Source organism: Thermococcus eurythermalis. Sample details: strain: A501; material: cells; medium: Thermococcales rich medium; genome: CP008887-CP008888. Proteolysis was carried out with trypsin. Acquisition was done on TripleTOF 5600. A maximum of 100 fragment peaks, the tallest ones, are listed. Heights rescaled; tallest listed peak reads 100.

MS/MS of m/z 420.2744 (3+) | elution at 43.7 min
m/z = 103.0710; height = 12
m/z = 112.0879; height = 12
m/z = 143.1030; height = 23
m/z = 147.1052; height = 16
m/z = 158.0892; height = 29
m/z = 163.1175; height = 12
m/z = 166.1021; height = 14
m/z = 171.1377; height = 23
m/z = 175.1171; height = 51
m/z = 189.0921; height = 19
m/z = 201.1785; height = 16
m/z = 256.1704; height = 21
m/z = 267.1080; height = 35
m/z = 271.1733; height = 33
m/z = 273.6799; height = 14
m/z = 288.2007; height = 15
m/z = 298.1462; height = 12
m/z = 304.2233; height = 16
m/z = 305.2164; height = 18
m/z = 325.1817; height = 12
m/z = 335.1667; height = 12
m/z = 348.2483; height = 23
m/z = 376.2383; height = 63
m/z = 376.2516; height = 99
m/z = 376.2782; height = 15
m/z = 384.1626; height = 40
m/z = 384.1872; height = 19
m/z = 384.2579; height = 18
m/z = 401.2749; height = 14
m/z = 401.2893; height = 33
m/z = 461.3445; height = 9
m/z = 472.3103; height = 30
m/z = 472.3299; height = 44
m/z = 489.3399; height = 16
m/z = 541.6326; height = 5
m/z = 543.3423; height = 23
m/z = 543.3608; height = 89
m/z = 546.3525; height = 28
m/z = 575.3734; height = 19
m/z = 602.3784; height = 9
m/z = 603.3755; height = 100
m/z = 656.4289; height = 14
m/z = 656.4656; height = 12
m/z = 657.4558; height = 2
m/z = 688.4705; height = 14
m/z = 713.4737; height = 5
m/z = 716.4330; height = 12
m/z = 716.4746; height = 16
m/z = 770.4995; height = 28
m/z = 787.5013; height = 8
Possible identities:
1) (+304.21)-ALGGLAALLR [0.99]
Formula: C50[13C]7H103N16[15N]O14; Theoretical neutral mass: 1257.8076 Da; Error: -4.9 ppm; Intensity explained: 54%; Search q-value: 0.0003; Protein: Protein pelota homolog (pelA, A0A097QVE0); Organism: Thermococcus eurythermalis; Observed mass: 1257.801 Da; Residues whose order the peaks leave open: none
Assigned peaks: [(175.1171, "y1+"), (288.2007, "y2+"), (401.2893, "y3+"), (472.3299, "y4+"), (543.3608, "y5+"), (713.4737, "y7+"), (770.4995, "y8+"), (376.2516, "b1+"), (489.3399, "b2+"), (546.3525, "b3+"), (603.3755, "b4+"), (716.4746, "b5+"), (787.5013, "b6+"), (271.1733, "y2-NH3+"), (384.2579, "y3-NH3+"), (348.2483, "a1+"), (461.3445, "a2+"), (688.4705, "a5+"), (112.0879, "imm R-NH3"), (305.2164, "tag ion")]